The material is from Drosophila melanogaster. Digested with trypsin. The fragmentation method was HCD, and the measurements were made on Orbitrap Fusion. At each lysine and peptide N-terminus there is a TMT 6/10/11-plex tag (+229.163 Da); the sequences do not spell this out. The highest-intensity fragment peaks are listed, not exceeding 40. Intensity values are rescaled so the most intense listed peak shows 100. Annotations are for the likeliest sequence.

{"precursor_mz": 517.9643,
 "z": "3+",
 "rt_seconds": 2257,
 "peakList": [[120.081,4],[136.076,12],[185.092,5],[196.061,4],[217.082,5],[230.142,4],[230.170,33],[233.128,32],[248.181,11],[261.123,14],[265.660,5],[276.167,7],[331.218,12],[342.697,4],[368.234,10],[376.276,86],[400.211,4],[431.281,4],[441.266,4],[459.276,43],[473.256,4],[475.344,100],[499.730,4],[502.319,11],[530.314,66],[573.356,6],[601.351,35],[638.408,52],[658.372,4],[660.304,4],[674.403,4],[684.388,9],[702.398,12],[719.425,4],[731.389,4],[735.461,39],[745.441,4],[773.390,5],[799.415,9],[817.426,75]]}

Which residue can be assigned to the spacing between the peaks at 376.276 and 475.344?
The observed gap, 99.068, agrees with the residue mass of valine (V), 99.068.

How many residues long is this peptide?
10 residues.

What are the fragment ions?
ion	m/z
y2	475.344
y1	376.276
b6	817.426
b3	530.314
y3	638.408
b2	459.276
y4	735.461
b4	601.351
intact tag	230.170
internal PY-CO	233.128
internal PY	261.123
Imm-Y	136.076
b5	702.398
b1	331.218
a3	502.319
y4²⁺	368.234
b5-H2O	684.388
b6-H2O	799.415
a4	573.356
internal TD	217.082
b2-H2O	441.266
a5	674.403
a2	431.281

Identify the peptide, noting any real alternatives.
TQAATDPYVK
Estimated confidence: 99%